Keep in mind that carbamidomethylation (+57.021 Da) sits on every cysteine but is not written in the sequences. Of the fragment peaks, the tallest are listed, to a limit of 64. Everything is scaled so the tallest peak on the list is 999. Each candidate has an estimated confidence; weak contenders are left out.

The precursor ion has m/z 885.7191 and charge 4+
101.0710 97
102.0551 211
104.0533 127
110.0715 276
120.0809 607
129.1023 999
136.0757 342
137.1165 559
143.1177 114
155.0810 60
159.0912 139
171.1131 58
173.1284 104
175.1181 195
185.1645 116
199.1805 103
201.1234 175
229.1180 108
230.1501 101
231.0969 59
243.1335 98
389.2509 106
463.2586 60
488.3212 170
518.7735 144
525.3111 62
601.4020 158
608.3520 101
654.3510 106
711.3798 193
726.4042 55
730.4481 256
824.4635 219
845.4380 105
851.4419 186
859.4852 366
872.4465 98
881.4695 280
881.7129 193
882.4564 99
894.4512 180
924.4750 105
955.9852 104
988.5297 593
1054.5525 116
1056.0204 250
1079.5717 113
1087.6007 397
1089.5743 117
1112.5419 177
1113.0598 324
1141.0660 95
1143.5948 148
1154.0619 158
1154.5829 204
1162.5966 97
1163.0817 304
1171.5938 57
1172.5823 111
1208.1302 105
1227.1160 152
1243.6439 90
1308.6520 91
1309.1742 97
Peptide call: RTPAVEGLTEAEEEELRAELTKVEEEIVTLR (99%)
PTMs: none | Molecular formula: C151H255N41O56 | Share of listed intensity explained: 59% | From protein: Tumor protein D54 (TPD52L2, O43399) | Position in protein: 34-64 | Taxon: Homo sapiens
Fragment ions: imm. E 102.0551, int. AV-CO 143.1177, int. AV 171.1131, int. VT-CO 173.1284, y1 175.1181, int. VT 201.1234, int. VE 229.1180, int. TK 230.1501, int. TE 231.0969, int. EL 243.1335, y3 389.2509, b9++ 463.2586, y4 488.3212, b10-H2O++ 518.7735, b5 525.3111, y5 601.4020, y10++ 608.3520, b6 654.3510, b7 711.3798, y6 730.4481, b8 824.4635, b23+++ 851.4419, y7 859.4852, y22+++ 872.4465, prec-NH3++++ 881.4695, prec-NH3++++ isotope 881.7129, b24+++ 894.4512, b17++ 955.9852, y8 988.5297, b10 1054.5525, b19++ 1056.0204, y9 1087.6007, b20++ 1112.5419, y19++ 1143.5948, b21-H2O++ 1154.0619, b21-NH3++ 1154.5829, b21++ 1163.0817, y20++ 1208.1302, b22++ 1227.1160, y21++ 1243.6439

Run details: The sample derives from Homo sapiens. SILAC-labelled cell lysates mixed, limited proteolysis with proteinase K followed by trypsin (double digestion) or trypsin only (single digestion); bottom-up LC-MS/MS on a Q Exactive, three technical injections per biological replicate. Sample details: strain: MCF-7; material: cell lysate; method: SILAC, Q Exactive; silac pair: MCF-7 vs MCF-7 control. Fragmentation | HCD.